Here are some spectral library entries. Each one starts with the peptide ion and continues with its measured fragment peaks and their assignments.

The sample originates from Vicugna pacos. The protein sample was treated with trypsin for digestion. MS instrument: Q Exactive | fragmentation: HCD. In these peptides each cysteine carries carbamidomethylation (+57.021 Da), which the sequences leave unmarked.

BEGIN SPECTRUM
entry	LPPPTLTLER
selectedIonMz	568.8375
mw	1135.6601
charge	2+
m/z;int;label
84.045;11.7;immonium E-H2O
84.081;26.9;
86.097;100.0;immonium L/I
98.060;25.2;
101.071;2.8;
102.055;8.1;immonium E
110.071;28.5;
112.087;6.7;immonium R-NH3
115.086;5.5;
116.070;6.4;
120.080;15.0;
126.055;21.7;
127.086;13.1;
129.102;13.5;
130.086;3.2;
134.027;2.4;
136.075;17.4;
144.080;3.1;
147.112;2.6;
156.112;3.1;
157.133;9.9;
158.092;11.4;y1-NH3
167.118;5.4;PP-CO internal
169.133;3.2;
171.091;3.3;
171.112;6.2;PT-CO internal
173.128;6.0;
175.118;49.1;y1
181.096;5.3;PT-H2O internal
183.149;36.5;a2
184.107;3.0;
185.128;4.1;
187.143;5.5;TL-CO internal
195.112;6.9;PP internal
197.128;3.1;TL-H2O internal
199.107;8.6;PT internal
201.122;4.2;
211.108;4.8;
211.143;15.7;b2
215.138;4.8;TL internal
226.118;2.6;
251.149;2.8;
255.144;3.3;
269.123;2.9;
271.176;6.6;
282.144;8.4;
288.202;3.1;
294.183;2.6;
296.160;2.8;PPT internal
304.160;2.5;y2
415.241;11.4;y7^2
417.245;2.5;y3
463.767;29.1;y8^2
512.292;4.5;y9^2
518.292;6.3;y4
555.324;5.2;
602.288;4.4;
631.375;6.6;y5
732.422;10.4;y6
752.419;2.9;
829.475;26.5;y7
866.489;2.5;
909.505;4.3;y8-NH3
926.527;33.3;y8
END SPECTRUM
ID confidence: very strong

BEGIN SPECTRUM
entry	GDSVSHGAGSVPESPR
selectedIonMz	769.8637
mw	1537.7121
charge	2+
m/z;int;label
106.277;4.0;
110.071;69.9;immonium H
115.087;7.2;
116.071;2.9;
122.071;6.3;
127.087;11.7;
129.102;14.1;
138.066;2.8;
150.066;7.0;
158.092;4.9;y1-NH3
159.113;6.2;SV-CO internal
167.093;6.2;HG-CO internal
173.055;6.0;b2
175.071;2.9;
175.119;24.1;y1
179.092;5.6;
187.107;5.1;SV internal
195.088;17.7;HG internal
197.104;12.3;SH-CO internal
199.108;6.5;PE-CO internal
207.087;5.1;SH-H2O internal
208.072;4.9;
212.139;7.2;
225.098;32.8;SH internal
227.101;10.3;PE internal
242.078;10.1;b3-H2O
246.155;2.9;
255.145;26.0;y2-NH3
260.087;11.6;b3
264.109;5.1;SHG-H2O internal
265.092;5.3;
272.172;15.4;y2
282.118;11.9;SHG internal
301.095;6.3;
313.151;8.2;
314.134;9.2;PES internal
324.166;5.0;VSH internal
331.161;4.9;
342.177;8.5;y3-NH3
353.154;2.9;SHGA internal
359.203;33.6;y3
410.175;2.9;
537.239;6.9;
547.275;20.5;y11^2
555.252;7.6;a6
564.264;7.5;
565.239;7.2;b6-H2O
568.273;9.5;y5-NH3
578.266;5.3;
583.248;8.0;b6
585.299;47.2;y5
590.789;6.5;y12^2
623.347;5.1;
684.360;6.9;
727.370;3.8;
828.419;33.0;y8
830.414;4.9;
899.456;25.3;y9
936.418;2.9;b11-H2O
938.455;6.0;
956.478;100.0;y10
1093.541;19.9;y11
1095.529;5.2;
1180.573;20.0;y12
END SPECTRUM
ID confidence: very strong

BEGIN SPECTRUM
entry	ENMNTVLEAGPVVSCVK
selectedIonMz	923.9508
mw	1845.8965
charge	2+
m/z;int;label
127.087;97.3;
129.102;70.0;y1-H2O
136.076;77.8;
138.055;13.4;
147.112;30.8;y1
155.081;17.2;
157.133;16.9;
169.133;36.5;
173.128;16.8;
175.119;86.3;
183.112;15.0;
185.128;37.3;
198.088;13.4;
199.071;14.6;
199.107;15.9;
201.123;18.3;
215.139;16.9;
216.098;34.7;a2
226.082;38.0;b2-H2O
226.118;62.7;AGP internal
226.153;15.3;
227.100;25.8;
244.093;69.6;b2
246.090;36.4;
246.180;12.8;y2
248.070;16.0;
254.149;14.0;GPV internal
256.128;41.3;
284.124;18.0;
293.113;15.7;
297.188;14.2;
298.139;13.6;
325.189;13.1;AGPV internal
329.128;46.1;
339.203;16.0;
347.136;29.2;a3
356.229;15.4;
376.193;15.0;
379.163;16.7;
406.209;35.8;y3
408.220;13.6;
493.241;100.0;y4
494.251;16.8;
540.177;24.9;
554.200;45.5;
555.194;33.5;
573.198;13.0;b5-NH3
592.311;50.8;y5
602.288;82.6;
651.343;41.4;
655.207;15.5;
764.431;32.6;
788.441;18.0;y7
808.430;34.1;
833.457;33.0;
845.447;63.2;y8
884.529;26.3;
905.450;65.3;
916.487;55.2;y9
927.488;36.4;
1046.550;18.7;
1069.422;17.1;
1158.631;53.8;y11
1159.609;29.9;
END SPECTRUM
ID confidence: strong

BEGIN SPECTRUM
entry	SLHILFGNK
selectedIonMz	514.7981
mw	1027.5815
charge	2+
m/z;int;label
72.081;32.9;
74.060;10.7;
83.061;3.7;
84.045;14.7;
84.081;59.9;immonium K-NH3
86.097;90.4;immonium L/I
87.055;8.3;immonium N
88.040;3.0;
93.045;2.9;
101.071;4.4;
102.055;10.1;
110.071;100.0;immonium H
112.087;6.8;
115.086;5.1;
116.071;3.5;
120.081;18.5;immonium F
127.086;21.8;
128.070;6.2;
129.102;49.6;y1-H2O
130.086;10.8;y1-NH3
133.043;2.9;
136.075;17.1;
138.066;5.0;
147.112;11.3;y1
157.133;3.9;
158.092;5.9;
166.061;2.8;
169.133;9.1;
173.128;26.6;a2
175.118;23.3;
178.133;4.7;
197.128;3.4;
199.107;4.0;
199.180;3.1;IL-CO internal
201.123;4.2;b2
209.091;4.1;
223.155;17.6;LH-CO internal
226.118;11.5;
227.103;3.1;
227.175;3.4;IL internal
233.164;2.5;
242.095;2.7;
244.128;3.4;y2-NH3
251.149;16.6;LH internal
255.145;8.5;
261.156;6.7;y2
267.108;5.0;
272.172;6.4;
278.166;4.6;
283.140;4.7;
318.177;8.0;y3
320.171;11.3;b3-H2O
338.181;22.3;b3
342.176;3.9;
346.223;7.0;
359.203;10.1;
364.234;3.0;LHI internal
451.267;4.2;b4
458.271;6.7;
465.244;6.7;y4
555.323;18.7;
578.328;5.1;y5
656.371;3.6;
691.413;3.1;y6
END SPECTRUM
ID confidence: very strong